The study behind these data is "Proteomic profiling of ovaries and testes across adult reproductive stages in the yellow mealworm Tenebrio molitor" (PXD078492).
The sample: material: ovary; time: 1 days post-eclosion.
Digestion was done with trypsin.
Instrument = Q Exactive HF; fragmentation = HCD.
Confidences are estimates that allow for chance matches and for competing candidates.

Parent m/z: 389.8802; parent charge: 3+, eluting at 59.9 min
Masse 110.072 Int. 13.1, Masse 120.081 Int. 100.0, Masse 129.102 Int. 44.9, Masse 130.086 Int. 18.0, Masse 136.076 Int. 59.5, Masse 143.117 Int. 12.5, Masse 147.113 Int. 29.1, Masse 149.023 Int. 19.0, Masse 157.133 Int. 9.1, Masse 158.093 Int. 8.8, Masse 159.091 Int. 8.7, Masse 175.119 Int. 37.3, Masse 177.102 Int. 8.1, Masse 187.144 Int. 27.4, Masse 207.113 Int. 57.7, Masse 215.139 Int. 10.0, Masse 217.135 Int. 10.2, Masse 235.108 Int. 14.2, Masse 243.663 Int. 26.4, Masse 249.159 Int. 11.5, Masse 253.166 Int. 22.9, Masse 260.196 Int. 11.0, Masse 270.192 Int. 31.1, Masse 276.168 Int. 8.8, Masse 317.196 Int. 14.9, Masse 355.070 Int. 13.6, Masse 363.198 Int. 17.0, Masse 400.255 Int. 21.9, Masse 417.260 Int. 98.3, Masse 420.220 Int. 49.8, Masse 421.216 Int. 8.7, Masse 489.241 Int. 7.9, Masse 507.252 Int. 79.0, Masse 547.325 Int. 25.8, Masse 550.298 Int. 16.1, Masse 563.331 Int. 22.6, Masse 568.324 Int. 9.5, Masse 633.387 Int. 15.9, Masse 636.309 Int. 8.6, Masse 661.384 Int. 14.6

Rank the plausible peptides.
1. LRFPFSGSTR	0.99

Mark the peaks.
mz,ion
120.081,immonium F
417.260,b3
507.252,y5
207.113,int(FS-CO)
420.220,y4
175.119,y1
270.192,b2
253.166,b2-NH3
363.198,y3
633.387,a5
661.384,b5
235.108,int(FS)
276.168,y2
158.093,y1-NH3
636.309,y6-H2O
489.241,y5-H2O

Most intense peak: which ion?
m/z 120.081 is immonium F: the immonium ion of phenylalanine.

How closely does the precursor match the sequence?
The mass error is -0.7 ppm, as the calculated m/z is 389.8805.

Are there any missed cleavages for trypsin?
1 missed, following R2.